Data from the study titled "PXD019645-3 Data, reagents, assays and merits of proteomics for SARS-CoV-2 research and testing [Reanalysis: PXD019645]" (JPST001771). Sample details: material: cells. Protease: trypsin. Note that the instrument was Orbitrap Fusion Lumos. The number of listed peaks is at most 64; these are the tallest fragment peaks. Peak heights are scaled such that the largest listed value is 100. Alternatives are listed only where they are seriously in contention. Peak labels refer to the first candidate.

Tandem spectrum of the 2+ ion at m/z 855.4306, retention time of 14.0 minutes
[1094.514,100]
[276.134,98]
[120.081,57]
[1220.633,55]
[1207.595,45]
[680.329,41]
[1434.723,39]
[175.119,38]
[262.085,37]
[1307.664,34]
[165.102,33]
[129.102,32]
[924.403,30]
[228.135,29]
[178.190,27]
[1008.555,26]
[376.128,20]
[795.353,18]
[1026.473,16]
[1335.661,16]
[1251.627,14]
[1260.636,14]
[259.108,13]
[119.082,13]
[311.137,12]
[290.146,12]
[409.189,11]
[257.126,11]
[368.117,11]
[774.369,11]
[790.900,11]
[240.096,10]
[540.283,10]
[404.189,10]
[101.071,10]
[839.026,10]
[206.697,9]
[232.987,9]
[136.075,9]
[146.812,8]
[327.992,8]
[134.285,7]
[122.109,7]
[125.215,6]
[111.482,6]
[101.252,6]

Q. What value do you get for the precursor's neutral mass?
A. 1708.847 Da. Working: subtract the proton mass 1.00728 from the m/z, then multiply by 2.

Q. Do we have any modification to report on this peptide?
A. No, none to report.

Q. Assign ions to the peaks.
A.
y1 175.119
y2 290.146
y3 404.189
y7 924.403
y9 1094.514
y10 1207.595
y11 1335.661
y12 1434.723
b2 276.134
b2-NH3 259.108
internal QV 228.135
Imm-Q 101.071
Imm-F 120.081
Imm-Y 136.075

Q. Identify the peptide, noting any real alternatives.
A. FQVQIGLEDYINDR (0.99)

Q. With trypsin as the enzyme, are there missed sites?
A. None present.

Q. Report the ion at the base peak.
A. The ion at m/z 1094.514 is y9, corresponding to the last 9 residues (GLEDYINDR), charge 1+.

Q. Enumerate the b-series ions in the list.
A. b2.